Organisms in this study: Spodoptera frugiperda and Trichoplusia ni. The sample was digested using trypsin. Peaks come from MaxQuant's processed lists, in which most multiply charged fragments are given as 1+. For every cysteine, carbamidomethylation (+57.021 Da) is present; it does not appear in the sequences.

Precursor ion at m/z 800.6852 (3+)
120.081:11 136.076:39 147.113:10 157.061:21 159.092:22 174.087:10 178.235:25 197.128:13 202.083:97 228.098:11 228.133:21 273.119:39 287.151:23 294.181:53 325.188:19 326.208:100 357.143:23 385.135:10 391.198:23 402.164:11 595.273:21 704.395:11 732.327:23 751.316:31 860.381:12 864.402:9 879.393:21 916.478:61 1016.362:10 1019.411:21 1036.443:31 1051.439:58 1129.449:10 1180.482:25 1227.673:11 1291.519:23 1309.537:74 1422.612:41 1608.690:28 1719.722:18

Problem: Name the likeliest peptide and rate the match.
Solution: SNAEYVQWLEEGDFHDADFK 0.99

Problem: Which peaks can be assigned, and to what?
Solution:
immonium F	120.081
immonium Y	136.076
y1	147.113
immonium W	159.092
a2	174.087
b2	202.083
int(VQ)	228.133
b3	273.119
y2	294.181
b4-NH3	385.135
y3-H2O	391.198
b4	402.164
y5	595.273
y6	732.327
y14-NH3^2	860.381
y7	879.393
y9	1051.439
y10	1180.482
y11-H2O	1291.519
y11	1309.537
y12	1422.612
y13	1608.690
y14-NH3	1719.722

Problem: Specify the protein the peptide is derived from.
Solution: Uncharacterized protein LOC113499528 isoform X1 (LOC113499528, A0A7E5W6H9, Trichoplusia ni), residues 96 to 115.

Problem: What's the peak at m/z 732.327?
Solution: The signal at m/z 732.327 corresponds to y6, namely the last 6 residues (HDADFK), charge 1+.

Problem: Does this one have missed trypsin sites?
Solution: None were missed.